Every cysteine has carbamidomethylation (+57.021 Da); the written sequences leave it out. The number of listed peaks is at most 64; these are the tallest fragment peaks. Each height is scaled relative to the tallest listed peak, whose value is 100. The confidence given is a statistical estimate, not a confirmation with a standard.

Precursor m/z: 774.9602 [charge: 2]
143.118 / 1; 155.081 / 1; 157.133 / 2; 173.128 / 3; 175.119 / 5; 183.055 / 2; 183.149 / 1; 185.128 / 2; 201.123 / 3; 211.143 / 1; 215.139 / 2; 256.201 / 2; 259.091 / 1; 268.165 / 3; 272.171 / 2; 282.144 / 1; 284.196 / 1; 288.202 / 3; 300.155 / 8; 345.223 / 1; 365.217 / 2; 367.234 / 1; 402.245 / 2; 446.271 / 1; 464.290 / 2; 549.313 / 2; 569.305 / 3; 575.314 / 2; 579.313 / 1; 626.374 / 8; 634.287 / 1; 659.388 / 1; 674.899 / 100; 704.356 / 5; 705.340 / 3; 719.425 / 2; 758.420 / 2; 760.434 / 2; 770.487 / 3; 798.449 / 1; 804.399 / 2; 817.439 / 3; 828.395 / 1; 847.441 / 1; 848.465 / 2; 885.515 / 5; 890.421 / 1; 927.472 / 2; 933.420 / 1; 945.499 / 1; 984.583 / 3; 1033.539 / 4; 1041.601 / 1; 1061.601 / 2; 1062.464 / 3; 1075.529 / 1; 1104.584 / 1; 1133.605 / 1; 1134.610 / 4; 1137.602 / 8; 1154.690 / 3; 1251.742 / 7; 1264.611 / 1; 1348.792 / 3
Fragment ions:
* 175.119 = y1
* 288.202 = y2
* 770.487 = y7
* 885.515 = y8
* 984.583 = y9
* 1154.690 = y11
* 1251.742 = y12
* 626.374 = y12++
* 1348.792 = y13
* 674.899 = y13++
* 201.123 = b2
* 173.128 = a2
* 155.081 = int. PG
* 157.133 = int. LA-CO
* 183.149 = int. IP-CO
* 185.128 = int. LA
* 211.143 = int. IP
* 268.165 = int. PGL
* 365.217 = int. IPPG
* 367.234 = int. PGLV
* 464.290 = int. PPGLV
* 579.313 = int. PPGLVN[Deamidated]
First choice: SIPPGLVN[Deamidated]GLALQLR
Probability correct: 98%
Elemental formula: C70H121N19O20
Precursor mass error: +1.5 ppm
Protein: BH3-interacting domain death agonist (BID, P55957)
Residues the ladder does not order: S1-I2, G5-L6, G9-Q13

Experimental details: Organism: Homo sapiens. Sample conditions: run type: fraction series; strain: Jurkat; material: cell lysate; extract: ubiquitinated peptides (COFRADIC enrichment); method: Q Exactive. Digestion enzyme: trypsin. Fragmented using HCD.